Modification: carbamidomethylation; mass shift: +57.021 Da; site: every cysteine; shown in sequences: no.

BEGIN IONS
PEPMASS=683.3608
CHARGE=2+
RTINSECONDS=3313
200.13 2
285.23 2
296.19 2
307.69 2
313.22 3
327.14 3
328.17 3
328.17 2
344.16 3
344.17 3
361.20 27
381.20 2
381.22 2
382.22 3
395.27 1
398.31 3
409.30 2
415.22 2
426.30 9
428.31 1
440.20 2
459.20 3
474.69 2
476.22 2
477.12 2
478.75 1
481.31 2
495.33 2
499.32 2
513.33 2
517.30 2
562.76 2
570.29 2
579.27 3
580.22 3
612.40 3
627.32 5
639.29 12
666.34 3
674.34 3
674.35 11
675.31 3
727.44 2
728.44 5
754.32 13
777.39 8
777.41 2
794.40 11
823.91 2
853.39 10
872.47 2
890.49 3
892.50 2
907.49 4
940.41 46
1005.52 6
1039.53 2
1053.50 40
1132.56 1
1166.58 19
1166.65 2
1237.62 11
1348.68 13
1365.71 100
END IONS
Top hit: KAILSVDYDWR
Conf.: 99%
Calculated mass: 1364.7089 Da; Intensity explained: 74%; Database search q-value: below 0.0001; Residues the ladder does not order: W10-R11
Interpreted peaks:
a3	285.23
b3-NH3	296.19
b3	313.22
y2-NH3	344.17
y2	361.20
a4	398.31
internal-LSVD	415.22
b4	426.30
y3-NH3	459.20
y3	476.22
b5-H2O	495.33
b5	513.33
b6	612.40
y4	639.29
parent-H2O++	674.35
b7	727.44
y5	754.32
y6	853.39
b8	890.49
y7	940.41
b9	1005.52
y8	1053.50
y9	1166.58
y10	1237.62
parent	1365.71

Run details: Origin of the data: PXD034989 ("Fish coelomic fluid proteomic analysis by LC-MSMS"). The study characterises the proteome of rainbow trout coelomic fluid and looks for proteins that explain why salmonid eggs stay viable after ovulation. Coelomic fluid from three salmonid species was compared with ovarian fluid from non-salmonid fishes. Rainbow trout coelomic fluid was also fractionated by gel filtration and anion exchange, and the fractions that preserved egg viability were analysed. The protease used was trypsin. Recorded on timsTOF Pro.